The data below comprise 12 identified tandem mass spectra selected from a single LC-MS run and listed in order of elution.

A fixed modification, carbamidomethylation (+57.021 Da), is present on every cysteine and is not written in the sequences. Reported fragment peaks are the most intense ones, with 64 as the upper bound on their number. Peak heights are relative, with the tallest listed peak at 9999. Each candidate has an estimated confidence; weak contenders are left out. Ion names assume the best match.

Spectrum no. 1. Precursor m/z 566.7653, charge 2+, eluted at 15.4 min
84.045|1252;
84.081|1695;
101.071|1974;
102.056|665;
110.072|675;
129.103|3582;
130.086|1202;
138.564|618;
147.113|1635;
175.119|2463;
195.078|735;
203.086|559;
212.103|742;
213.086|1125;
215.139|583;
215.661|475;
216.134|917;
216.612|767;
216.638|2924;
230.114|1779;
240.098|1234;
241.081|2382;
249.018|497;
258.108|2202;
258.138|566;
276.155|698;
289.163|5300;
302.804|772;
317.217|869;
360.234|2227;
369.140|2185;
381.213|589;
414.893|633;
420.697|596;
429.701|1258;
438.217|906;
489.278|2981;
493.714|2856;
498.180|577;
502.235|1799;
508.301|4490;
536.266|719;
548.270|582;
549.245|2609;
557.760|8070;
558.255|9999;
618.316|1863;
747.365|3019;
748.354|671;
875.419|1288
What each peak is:
147.113 y1 +K
360.234 y3 +GR
489.278 y4 +E
618.316 y5 +E
747.365 y6 +E
875.419 y7 +Q
438.217 y7(2+)
258.108 b2 +QE
493.714 b8(2+)
129.103 y1-H2O
130.086 y1-NH3
429.701 y7-NH3(2+)
240.098 b2-H2O
241.081 b2-NH3
369.140 b3-NH3
498.180 b4-NH3
101.071 a1
230.114 a2
557.760 p-H2O(2+)
558.255 p-NH3(2+)
84.045 E-H2O immonium
84.081 K-NH3 immonium
102.056 E immonium
Peptide candidates:
* QEQEEEGRK | almost certain
Mods: none
Theoretical neutral mass: 1131.5156 Da
Protein match: Cytosolic acyl coenzyme A thioester hydrolase (Acot7, Q91V12)

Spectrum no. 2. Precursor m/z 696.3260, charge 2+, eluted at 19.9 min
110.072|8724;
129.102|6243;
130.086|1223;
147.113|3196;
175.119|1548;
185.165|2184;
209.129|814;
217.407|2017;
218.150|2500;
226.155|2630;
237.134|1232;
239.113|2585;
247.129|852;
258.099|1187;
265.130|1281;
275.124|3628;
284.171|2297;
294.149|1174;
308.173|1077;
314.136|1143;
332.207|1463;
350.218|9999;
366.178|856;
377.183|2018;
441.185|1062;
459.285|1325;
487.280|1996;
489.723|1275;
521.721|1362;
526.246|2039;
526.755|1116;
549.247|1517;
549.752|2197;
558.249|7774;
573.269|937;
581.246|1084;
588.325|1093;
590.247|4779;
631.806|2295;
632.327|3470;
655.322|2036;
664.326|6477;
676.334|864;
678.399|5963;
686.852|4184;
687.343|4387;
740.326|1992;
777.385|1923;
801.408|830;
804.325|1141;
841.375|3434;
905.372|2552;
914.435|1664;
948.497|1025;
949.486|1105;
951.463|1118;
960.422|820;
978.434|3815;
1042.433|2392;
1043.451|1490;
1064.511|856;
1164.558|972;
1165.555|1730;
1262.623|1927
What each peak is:
147.113 y1 +K
294.149 y2 +M(+15.99)
441.185 y3 +M(+15.99)
804.325 y6 +SFE
905.372 y7 +T
1042.433 y8 +H
521.721 y8(2+)
590.247 y9(2+) +H
350.218 b3 +IVH
487.280 b4 +H
588.325 b5 +T
951.463 b8 +SFE
549.752 b9(2+) +M(+15.99)
129.102 y1-H2O
130.086 y1-NH3
377.183 y3-CH4SO
740.326 y6-CH4SO
841.375 y7-CH4SO
978.434 y8-CH4SO
489.723 y8-CH4SO(2+)
558.249 y9-CH4SO(2+)
581.246 y9-H2O(2+)
332.207 b3-H2O
185.165 a2
459.285 a4
664.326 p-CH4SO(2+)
110.072 H immonium
Peptide candidates:
* IVHHTSFEM(+15.99)M(+15.99)K | almost certain
Mods: oxidation on M9 and oxidation on M10
Theoretical neutral mass: 1390.6373 Da
Protein match: Sulfotransferase 1B1 (Sult1b1, Q9QWG7)

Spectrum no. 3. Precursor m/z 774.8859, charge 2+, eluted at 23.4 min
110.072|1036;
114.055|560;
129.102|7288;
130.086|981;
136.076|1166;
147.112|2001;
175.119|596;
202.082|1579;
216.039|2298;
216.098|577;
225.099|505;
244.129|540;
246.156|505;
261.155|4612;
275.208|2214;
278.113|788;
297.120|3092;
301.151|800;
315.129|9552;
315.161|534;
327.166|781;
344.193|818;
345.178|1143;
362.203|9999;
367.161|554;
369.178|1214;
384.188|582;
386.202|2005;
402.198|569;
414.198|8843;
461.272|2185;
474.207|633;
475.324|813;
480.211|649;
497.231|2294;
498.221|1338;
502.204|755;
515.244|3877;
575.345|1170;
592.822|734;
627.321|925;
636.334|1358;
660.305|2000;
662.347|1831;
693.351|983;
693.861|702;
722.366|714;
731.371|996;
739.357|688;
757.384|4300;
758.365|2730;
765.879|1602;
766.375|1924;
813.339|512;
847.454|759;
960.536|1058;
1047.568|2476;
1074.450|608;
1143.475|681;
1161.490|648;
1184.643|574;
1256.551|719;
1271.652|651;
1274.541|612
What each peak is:
147.112 y1 +K
275.208 y2 +K
475.324 y4 +SI
847.454 y7 +ENE
960.536 y8 +L
1047.568 y9 +S
1184.643 y10 +H
592.822 y10(2+)
1271.652 y11 +S
636.334 y11(2+)
693.351 y12(2+) +N
278.113 b2 +YN
502.204 b4 +SH
1074.450 b9
1161.490 b10 +S
129.102 y1-H2O
130.086 y1-NH3
627.321 y11-H2O(2+)
1143.475 b10-H2O
1256.551 b11-H2O
474.207 a4
765.879 p-H2O(2+)
766.375 p-NH3(2+)
110.072 H immonium
136.076 Y immonium
Peptide candidates:
* YNSHSLENESIKK | almost certain
Mods: none
Theoretical neutral mass: 1547.7580 Da

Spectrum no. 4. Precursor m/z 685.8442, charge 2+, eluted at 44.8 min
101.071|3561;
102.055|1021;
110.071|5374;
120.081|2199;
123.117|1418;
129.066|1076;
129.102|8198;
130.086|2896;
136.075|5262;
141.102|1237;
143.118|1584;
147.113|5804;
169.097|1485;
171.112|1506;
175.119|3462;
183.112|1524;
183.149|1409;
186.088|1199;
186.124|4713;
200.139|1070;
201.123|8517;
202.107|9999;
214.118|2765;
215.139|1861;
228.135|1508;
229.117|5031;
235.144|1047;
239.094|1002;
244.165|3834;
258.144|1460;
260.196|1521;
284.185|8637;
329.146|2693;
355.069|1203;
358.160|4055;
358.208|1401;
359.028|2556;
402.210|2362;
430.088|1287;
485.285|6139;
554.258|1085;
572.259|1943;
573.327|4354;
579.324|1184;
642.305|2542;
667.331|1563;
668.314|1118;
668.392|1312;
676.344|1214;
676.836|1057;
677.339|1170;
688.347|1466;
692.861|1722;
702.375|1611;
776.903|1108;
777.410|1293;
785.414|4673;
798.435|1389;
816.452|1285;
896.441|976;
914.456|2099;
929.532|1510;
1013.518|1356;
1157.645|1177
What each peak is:
147.113 y1 +K
785.414 y7
914.456 y8 +E
1013.518 y9 +V
229.117 b2 +DI
358.160 b3 +E
129.102 y1-H2O
130.086 y1-NH3
258.144 y2-H2O
896.441 y8-H2O
201.123 a2
676.836 p-H2O(2+)
101.071 Q immonium
102.055 E immonium
677.339 p-H2O(2+) 13C
Peptide candidates:
* DIEVEPVQQGEK | highly likely
Mods: none
Theoretical neutral mass: 1369.6725 Da
Protein match: Rho-associated protein kinase 1 (Rock1, P70335)
Probably co-isolated: NVDILKDPETVK (2+, m/z 685.88): b2 214.118, b3 329.146, y5 573.327, y6 688.347, b7 798.435, y8 929.532, y10 1157.645

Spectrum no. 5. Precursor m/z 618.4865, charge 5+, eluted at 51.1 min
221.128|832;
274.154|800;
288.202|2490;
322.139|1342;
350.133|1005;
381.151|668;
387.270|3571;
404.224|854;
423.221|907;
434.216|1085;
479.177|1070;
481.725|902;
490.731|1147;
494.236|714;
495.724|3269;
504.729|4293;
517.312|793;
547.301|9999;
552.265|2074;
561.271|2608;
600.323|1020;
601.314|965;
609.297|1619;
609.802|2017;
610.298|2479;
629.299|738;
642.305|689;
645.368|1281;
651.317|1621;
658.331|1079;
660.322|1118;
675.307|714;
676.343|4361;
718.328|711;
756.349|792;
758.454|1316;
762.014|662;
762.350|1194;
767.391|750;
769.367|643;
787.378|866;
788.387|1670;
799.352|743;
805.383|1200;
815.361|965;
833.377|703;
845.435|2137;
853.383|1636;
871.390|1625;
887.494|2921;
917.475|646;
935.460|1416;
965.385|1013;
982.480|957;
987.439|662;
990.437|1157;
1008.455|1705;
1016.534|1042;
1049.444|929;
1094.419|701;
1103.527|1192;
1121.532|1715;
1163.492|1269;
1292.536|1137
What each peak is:
288.202 y2 +RI
387.270 y3 +V
547.301 y4 +C
274.154 y4(2+)
676.343 y5 +E
805.383 y6 +E
381.151 b4
494.236 b5 +I
871.390 b8 +VYD
1008.455 b9 +H
504.729 b9(2+)
1121.532 b10 +L
561.271 b10(2+)
609.802 b11(2+) +P
660.322 b12(2+) +T
762.014 b21(3+)
658.331 y5-H2O
787.378 y6-H2O
853.383 b8-H2O
990.437 b9-H2O
495.724 b9-H2O(2+)
1103.527 b10-H2O
552.265 b10-H2O(2+)
651.317 b12-H2O(2+)
610.298 b11(2+) 13C
762.350 b21(3+) 13C
Peptide candidates:
* EGGHIVYDHLPTPSSPHESENEECVRI | highly likely
Mods: only the fixed ones
Theoretical neutral mass: 3087.3992 Da
Protein match: Arginase-2, mitochondrial (Arg2, O08691)

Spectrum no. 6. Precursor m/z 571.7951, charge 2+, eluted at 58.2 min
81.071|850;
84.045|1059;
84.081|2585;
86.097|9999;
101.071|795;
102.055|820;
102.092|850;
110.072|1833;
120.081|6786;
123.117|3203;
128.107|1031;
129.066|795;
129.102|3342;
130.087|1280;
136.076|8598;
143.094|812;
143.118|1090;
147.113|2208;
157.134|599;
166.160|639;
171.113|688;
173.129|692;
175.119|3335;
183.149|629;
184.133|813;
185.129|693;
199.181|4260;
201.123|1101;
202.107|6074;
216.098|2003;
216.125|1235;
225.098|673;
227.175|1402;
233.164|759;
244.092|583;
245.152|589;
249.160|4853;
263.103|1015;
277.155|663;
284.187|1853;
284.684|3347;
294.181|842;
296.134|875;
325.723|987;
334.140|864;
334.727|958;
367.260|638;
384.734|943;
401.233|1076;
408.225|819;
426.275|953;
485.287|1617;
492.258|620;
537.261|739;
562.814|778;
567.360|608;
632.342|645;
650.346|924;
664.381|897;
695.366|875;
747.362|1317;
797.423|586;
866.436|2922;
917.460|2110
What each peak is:
175.119 y1 +R
664.381 y5
866.436 y7 +SD
277.155 b2 +YI
249.160 a2
84.045 Q-NH3 immonium
86.097 L/I immonium
101.071 Q immonium
120.081 F immonium
136.076 Y immonium
Peptide candidates:
* YISDQLFTR | highly likely
Mods: none
Theoretical neutral mass: 1141.5768 Da
Protein match: Dynamin-binding protein (Dnmbp, Q6TXD4)

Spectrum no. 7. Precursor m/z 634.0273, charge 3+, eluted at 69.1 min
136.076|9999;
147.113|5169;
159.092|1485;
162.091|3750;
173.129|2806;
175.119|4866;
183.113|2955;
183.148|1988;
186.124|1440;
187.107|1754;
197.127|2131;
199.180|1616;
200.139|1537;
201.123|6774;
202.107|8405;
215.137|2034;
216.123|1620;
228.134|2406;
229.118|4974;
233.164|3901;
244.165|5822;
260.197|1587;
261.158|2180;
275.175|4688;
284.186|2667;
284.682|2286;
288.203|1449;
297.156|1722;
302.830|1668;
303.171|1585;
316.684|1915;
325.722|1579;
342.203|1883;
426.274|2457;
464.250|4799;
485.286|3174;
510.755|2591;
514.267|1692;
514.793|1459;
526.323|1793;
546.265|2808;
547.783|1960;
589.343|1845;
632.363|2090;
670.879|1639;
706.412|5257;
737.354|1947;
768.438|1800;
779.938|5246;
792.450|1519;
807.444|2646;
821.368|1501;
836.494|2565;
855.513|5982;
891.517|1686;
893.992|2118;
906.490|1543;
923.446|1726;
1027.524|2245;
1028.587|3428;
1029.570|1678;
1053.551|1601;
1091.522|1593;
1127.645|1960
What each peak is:
147.113 y1 +K
464.250 y4 +PGY
792.450 y7 +KSL
891.517 y8 +V
1028.587 y9 +H
514.793 y9(2+)
1127.645 y10 +V
670.879 y12(2+) +NV
706.412 y13(2+) +A
779.938 y14(2+) +F
836.494 y15(2+) +L
893.992 y16(2+) +D
229.118 b2 +LD
342.203 b3 +L
201.123 a2
136.076 Y immonium
Peptide candidates:
* LDLFANVVHVKSLPGYK | almost certain
Mods: none
Theoretical neutral mass: 1899.0618 Da
Protein match: Isocitrate dehydrogenase [NAD] subunit, mitochondrial (Idh3b, Q91VA7)

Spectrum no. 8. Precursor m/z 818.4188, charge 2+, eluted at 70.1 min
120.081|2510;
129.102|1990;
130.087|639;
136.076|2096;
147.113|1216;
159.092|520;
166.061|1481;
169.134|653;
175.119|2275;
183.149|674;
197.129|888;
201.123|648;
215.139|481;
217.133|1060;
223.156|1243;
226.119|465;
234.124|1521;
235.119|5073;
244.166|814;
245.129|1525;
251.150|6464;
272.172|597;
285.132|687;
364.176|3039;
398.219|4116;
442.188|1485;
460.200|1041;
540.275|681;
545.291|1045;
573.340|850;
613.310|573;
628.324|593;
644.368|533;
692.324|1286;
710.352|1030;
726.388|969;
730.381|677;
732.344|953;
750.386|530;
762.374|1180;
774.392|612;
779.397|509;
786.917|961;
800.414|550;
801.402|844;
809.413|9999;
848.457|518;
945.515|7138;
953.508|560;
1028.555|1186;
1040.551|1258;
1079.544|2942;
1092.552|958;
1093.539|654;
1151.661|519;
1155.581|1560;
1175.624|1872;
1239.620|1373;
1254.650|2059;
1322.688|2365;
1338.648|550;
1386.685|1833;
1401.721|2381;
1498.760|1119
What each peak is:
175.119 y1 +R
613.310 y4 +YQF
726.388 y5 +L
1040.551 y8 +SNL
1155.581 y9 +D
1254.650 y10 +V
1401.721 y11 +F
1498.760 y12 +P
235.119 b2 +HP
364.176 b3-H2O
809.413 p-H2O(2+)
120.081 F immonium
136.076 Y immonium
Peptide candidates:
* HPFVDSNLLYQFR | almost certain
Mods: none
Theoretical neutral mass: 1634.8205 Da

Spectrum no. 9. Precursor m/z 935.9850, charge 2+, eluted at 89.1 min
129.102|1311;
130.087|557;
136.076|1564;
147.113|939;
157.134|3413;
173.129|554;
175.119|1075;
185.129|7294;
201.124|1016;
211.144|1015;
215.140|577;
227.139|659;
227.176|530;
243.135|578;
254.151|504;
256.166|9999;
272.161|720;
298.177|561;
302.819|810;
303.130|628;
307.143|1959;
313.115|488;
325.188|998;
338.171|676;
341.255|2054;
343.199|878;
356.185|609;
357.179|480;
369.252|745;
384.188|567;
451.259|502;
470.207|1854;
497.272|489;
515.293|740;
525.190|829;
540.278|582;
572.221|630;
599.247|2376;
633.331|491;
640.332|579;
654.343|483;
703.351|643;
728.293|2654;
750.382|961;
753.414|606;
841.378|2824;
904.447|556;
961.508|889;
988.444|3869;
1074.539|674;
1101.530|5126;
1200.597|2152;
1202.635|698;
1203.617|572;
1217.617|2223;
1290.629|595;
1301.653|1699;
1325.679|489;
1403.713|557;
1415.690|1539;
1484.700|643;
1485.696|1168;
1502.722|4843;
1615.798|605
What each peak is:
147.113 y1 +K
307.143 y2 +C
470.207 y3 +Y
599.247 y4 +E
728.293 y5 +E
841.378 y6 +L
988.444 y7 +F
1101.530 y8 +L
1200.597 y9 +V
1301.653 y10 +T
1415.690 y11 +N
1502.722 y12 +S
1615.798 y13 +I
185.129 b2 +LA
256.166 b3 +A
369.252 b4 +I
129.102 y1-H2O
130.087 y1-NH3
1484.700 y12-H2O
1485.696 y12-NH3
654.343 b7-NH3
753.414 b8-NH3
157.134 a2
341.255 a4
173.129 int IS-CO
201.124 int IS
215.140 int LE-CO
243.135 int LE
254.151 int AIS-H2O
272.161 int AIS
303.130 int SNT
343.199 int AAIS
136.076 Y immonium
Peptide candidates:
* LAAISNTVLFLEEYCK | almost certain
Mods: only the fixed ones
Theoretical neutral mass: 1869.9546 Da
Protein match: Tripartite motif-containing protein 16 (Trim16, Q99PP9)

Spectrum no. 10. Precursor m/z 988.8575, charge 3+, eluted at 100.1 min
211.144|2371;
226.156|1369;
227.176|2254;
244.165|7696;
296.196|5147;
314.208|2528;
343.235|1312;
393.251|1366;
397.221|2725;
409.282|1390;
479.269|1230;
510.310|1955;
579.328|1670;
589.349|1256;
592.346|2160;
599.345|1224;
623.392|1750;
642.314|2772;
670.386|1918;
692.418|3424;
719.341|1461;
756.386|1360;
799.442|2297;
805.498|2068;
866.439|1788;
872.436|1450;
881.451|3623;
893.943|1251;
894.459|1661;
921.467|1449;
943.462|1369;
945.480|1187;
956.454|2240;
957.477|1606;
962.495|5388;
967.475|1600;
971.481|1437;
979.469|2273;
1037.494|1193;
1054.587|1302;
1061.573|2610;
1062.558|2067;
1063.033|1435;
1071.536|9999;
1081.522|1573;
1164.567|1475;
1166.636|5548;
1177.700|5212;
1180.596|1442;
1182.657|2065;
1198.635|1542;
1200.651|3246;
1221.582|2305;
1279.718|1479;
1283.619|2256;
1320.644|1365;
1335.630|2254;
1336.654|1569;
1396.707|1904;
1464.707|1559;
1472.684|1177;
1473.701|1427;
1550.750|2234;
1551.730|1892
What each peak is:
244.165 y2 +PK
343.235 y3 +V
599.345 y5 +QQ
670.386 y6 +A
799.442 y7 +E
962.495 y8 +Y
1061.573 y9 +V
1221.582 y10 +C
1335.630 y11 +N
1550.750 y13 +SQ
1071.536 y19(2+)
1164.567 y20(2+) +W
227.176 b2 +IL
314.208 b3 +S
226.156 y2-H2O
945.480 y8-NH3
1063.033 y19-NH3(2+)
296.196 b3-H2O
409.282 b4-H2O
805.498 b7-H2O
397.221 int PIW
510.310 int IPIW
592.346 int PPNLGI
Peptide candidates:
* ILSIPIWPPNLGISQNCVYEAQQVPK | almost certain
Mods: only the fixed ones
Theoretical neutral mass: 2963.5579 Da
Protein match: Protein angel homolog 2 (Angel2, Q8K1C0)

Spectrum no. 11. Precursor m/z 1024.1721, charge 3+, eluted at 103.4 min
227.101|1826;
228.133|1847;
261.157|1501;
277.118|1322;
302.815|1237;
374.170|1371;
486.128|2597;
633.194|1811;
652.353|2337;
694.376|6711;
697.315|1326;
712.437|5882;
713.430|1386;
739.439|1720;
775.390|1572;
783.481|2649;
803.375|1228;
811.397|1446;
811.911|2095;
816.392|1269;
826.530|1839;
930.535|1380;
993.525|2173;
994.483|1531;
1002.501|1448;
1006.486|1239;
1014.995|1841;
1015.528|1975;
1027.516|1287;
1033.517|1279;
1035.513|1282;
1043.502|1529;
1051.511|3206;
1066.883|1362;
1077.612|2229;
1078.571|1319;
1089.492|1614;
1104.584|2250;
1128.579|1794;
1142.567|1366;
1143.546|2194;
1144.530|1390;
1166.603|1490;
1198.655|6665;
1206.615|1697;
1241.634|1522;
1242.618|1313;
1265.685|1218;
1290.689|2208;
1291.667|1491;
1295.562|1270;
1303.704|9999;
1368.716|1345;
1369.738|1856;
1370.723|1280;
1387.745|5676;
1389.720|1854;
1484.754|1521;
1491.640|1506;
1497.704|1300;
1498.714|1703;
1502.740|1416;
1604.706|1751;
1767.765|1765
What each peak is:
261.157 y2 +NK
712.437 y6
783.481 y7 +A
930.535 y8 +F
1077.612 y9 +F
1303.704 y11 +PE
652.353 y11(2+)
1089.492 b9
1491.640 b12 +WSE
1604.706 b13 +L
1767.765 b14 +Y
1144.530 b18(2+)
374.170 int PEF
Peptide candidates:
* YPVKPEEMDWSELYPEFFAPLIQNK | highly likely
Mods: none
Theoretical neutral mass: 3069.4834 Da
Protein match: tRNA (guanine-N(7)-)-methyltransferase (Mettl1, Q9Z120)

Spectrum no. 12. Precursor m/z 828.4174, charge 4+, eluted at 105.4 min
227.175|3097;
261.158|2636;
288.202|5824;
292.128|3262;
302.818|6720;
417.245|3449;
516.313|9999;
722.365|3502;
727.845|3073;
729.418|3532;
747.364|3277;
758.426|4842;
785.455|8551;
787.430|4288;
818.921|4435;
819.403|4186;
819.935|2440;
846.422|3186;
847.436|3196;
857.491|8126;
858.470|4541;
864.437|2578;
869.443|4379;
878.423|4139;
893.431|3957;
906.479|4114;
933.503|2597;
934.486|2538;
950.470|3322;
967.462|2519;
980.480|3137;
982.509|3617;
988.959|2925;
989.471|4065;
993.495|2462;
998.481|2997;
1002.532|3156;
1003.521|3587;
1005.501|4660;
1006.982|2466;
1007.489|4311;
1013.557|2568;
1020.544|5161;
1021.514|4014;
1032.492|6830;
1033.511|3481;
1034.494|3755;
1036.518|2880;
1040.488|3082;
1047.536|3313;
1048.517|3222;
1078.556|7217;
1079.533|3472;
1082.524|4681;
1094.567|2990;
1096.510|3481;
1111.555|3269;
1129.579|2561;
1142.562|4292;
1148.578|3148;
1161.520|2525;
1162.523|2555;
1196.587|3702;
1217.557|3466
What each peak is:
288.202 y2 +LR
1005.501 y10
1142.562 y11 +H
988.959 y18(2+)
1032.492 y19(2+) +S
758.426 b7
857.491 b8 +V
1020.544 b9 +Y
878.423 b24(3+)
980.480 y18-NH3(2+)
1002.532 b9-H2O
Peptide candidates:
* HPELPLAVYQVSGEFAMLWHGAQAGAFDLR | highly likely
Mods: none
Theoretical neutral mass: 3309.6393 Da
Protein match: Delta-aminolevulinic acid dehydratase (Alad, P10518)

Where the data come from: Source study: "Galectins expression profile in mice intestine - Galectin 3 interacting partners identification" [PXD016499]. Organism: Mus musculus. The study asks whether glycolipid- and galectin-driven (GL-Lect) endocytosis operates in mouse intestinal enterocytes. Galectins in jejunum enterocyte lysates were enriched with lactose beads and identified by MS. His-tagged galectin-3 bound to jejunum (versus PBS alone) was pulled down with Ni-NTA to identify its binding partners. Sample conditions: strain: C57BL/6; material: jejunum enterocytes. Peptides were generated by digestion with trypsin. MS/MS fragmentation: HCD.